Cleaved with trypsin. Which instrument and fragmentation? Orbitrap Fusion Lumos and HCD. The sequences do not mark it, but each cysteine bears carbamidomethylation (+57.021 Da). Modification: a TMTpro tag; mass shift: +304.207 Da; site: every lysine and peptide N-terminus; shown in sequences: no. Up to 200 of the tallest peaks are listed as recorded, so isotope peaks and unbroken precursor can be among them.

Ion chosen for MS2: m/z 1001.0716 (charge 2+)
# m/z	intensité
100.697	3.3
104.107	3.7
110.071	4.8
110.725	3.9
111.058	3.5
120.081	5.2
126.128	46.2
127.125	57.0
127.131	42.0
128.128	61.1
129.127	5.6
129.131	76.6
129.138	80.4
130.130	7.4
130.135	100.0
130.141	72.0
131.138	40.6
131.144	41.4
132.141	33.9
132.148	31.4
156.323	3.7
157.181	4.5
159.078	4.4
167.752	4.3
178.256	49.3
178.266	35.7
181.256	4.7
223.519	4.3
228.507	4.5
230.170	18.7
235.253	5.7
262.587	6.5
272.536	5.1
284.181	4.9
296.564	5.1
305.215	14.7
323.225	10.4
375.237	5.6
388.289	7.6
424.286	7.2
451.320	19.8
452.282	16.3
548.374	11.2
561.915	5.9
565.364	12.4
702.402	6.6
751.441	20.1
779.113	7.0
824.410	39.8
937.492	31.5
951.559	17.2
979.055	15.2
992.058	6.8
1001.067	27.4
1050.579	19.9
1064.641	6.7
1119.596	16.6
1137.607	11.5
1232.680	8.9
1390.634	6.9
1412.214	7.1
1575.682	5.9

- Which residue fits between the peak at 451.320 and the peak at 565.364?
  The separation is 114.044, consistent with asparagine (N) at residue mass 114.043.

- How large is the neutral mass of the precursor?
  Using (m/z − 1.00728) × 2, the mass is 2000.129 Da.

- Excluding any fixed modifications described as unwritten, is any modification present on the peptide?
  No.

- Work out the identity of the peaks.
  y1 +K = 451.32; y2 +N = 565.36; y3 +W = 751.44; y5 +SI = 951.56; y6 +I = 1064.64; b1 +F = 452.28; b4 +QED = 824.41; b5 +I = 937.49; b6 +I = 1050.58; b7 +S = 1137.61; y9-H2O(2+) = 702.40; b7-H2O = 1119.60; b8-H2O = 1232.68; a1 = 424.29; precursor-H2O(2+) = 992.06; precursor(2+) = 1001.07; Imm-F = 120.08; whole tag = 305.22; reporter = 126.13; reporter = 127.13; reporter = 127.13; reporter = 128.13; reporter = 129.13; reporter = 129.13; reporter = 129.14; reporter = 130.13; reporter = 130.14; reporter = 130.14; reporter = 131.14; reporter = 131.14; reporter = 132.14; reporter = 132.15

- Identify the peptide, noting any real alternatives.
  1) FQEDIISIWNK (prob. 0.99)

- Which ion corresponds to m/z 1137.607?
  That peak, m/z 1137.607, is b7: the first 7 residues (FQEDIIS), charge 1+.